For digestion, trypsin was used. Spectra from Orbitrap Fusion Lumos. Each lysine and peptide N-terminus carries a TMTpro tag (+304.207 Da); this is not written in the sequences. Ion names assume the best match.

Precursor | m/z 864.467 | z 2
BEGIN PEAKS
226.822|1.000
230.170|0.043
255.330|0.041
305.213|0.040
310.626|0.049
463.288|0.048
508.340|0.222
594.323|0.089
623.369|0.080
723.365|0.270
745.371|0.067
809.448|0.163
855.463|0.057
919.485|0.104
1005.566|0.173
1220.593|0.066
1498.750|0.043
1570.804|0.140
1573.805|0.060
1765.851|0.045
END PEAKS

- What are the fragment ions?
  {"508.340": "y2", "623.369": "y3", "809.448": "y4", "1005.566": "y6", "463.288": "b2", "594.323": "b3", "723.365": "b4", "919.485": "b6", "1220.593": "b8", "855.463": "prec-18(2+)", "305.213": "whole tag"}

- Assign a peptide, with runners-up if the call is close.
  SAMEPVWN[+0.9840]GK
Confidence: 99%

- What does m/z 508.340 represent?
  The ion observed at m/z 508.340 is y2. It represents the last 2 residues (GK), charge 1+.